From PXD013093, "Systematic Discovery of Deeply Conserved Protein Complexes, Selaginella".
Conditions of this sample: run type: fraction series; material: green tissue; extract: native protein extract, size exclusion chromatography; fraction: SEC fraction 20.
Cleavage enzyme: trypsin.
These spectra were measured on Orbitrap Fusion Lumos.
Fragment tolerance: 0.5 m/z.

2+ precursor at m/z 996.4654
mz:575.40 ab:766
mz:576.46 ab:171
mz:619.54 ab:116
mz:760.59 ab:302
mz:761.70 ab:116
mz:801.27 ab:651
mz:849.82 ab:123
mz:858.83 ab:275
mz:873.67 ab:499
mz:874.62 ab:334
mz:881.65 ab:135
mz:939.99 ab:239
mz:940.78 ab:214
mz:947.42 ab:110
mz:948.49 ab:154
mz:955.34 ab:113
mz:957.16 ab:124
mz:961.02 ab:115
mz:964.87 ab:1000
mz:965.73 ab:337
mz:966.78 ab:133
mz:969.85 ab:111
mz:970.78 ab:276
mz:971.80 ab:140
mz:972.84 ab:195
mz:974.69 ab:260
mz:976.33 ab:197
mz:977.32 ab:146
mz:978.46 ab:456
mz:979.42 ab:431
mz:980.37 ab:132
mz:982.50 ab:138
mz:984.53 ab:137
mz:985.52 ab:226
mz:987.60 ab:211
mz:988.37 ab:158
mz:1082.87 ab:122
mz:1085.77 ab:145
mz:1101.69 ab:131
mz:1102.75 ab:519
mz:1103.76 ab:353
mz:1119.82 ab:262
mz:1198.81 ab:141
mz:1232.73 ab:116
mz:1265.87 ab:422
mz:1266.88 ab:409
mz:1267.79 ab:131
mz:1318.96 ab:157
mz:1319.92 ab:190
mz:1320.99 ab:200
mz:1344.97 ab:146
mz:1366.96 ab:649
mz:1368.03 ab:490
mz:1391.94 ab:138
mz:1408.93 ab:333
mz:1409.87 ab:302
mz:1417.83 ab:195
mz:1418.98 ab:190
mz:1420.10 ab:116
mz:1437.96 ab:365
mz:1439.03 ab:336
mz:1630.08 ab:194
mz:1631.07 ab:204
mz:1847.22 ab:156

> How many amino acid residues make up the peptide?
Residue count: 17.

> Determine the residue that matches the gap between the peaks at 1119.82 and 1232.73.
The gap equals 112.91 and corresponds to leucine or isoleucine (L/I), which has a residue mass of 113.08.

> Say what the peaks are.
- y5, 575.40
- y7, 760.59
- y8, 873.67
- y10, 1102.75
- y11, 1265.87
- y12, 1366.96
- y13, 1437.96
- y14(2+), 801.27
- y15(2+), 858.83
- b9, 1119.82
- b10, 1232.73
- b12, 1417.83
- b14, 1630.08
- y9-H2O, 970.78
- y10-NH3, 1085.77
- b9-H2O, 1101.69
- y5 13C, 576.46
- y7 13C, 761.70
- y8 13C, 874.62
- y9-H2O 13C, 971.80
- y10 13C, 1103.76
- y11 13C, 1266.88
- y12 13C, 1368.03
- b12 13C, 1418.98
- y13 13C, 1439.03
- b14 13C, 1631.07

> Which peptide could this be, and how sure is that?
IYDYATYNDLGKPDTDK (confidence 0.99)

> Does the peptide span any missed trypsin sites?
No site was missed.